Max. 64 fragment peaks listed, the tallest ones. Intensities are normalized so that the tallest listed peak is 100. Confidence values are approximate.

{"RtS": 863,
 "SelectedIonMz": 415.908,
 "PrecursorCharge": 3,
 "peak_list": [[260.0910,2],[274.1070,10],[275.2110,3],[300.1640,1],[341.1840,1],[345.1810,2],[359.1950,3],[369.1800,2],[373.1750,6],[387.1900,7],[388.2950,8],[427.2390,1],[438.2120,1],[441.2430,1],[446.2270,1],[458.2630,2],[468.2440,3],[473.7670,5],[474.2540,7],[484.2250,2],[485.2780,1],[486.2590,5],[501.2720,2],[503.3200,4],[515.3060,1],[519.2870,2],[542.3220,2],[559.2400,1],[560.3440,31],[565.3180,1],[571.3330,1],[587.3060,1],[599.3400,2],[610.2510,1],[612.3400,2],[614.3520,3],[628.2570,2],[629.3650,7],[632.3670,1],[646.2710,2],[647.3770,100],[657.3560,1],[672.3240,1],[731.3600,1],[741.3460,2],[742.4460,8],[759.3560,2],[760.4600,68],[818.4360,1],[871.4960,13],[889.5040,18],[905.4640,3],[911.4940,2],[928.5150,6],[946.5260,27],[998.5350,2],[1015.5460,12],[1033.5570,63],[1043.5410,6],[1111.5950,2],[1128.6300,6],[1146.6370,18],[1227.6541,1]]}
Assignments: {"y2 +KK": 275.2110, "y3 +L": 388.2950, "y4 +D": 503.3200, "y5 +G": 560.3440, "y6 +S": 647.3770, "y7 +L": 760.4600, "y8 +E": 889.5040, "y9 +G": 946.5260, "y9^2": 473.7670, "y10 +S": 1033.5570, "y11 +L": 1146.6370, "b5": 486.2590, "b6 +L": 599.3400, "y6-18": 629.3650, "y7-18": 742.4460, "y8-18": 871.4960, "y9-18": 928.5150, "y10-18": 1015.5460, "y11-18": 1128.6300, "y11-17^2": 565.3180, "b5-18": 468.2440, "a5": 458.2630, "SGD internal": 260.0910, "SGE internal": 274.1070, "LSGD internal": 373.1750, "LSGE internal": 387.1900}
Ranked matches:
- VLSGELSGDLKK (confidence 0.99)
Chemical formula: C54H96N14O19 | Explained intensity: 86% | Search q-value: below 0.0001 | Residues the ladder does not order: none

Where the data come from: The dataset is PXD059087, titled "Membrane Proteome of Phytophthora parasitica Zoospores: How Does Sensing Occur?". Sample organism: Phytophthora nicotianae. The study asks which membrane proteins of Phytophthora parasitica zoospores could mediate environmental sensing, and whether they are polarized between flagella and cell body. Flagella and cell bodies were separated by vortexing, enriched for membrane proteins, gel-fractionated into bands and analysed by label-free LC-MS/MS in four biological replicates per fraction. Sample details: material: zoospore flagella membrane fraction; time: zoospore stage; medium: V8 liquid medium, then 2% water agar for 7 days, zoospores released in water; extract: membrane-enriched (Mem-PER), SDS-PAGE gel band in-gel tryptic digest. Proteins were proteolysed with trypsin. The mass spectrometer used for acquisition was timsTOF Pro.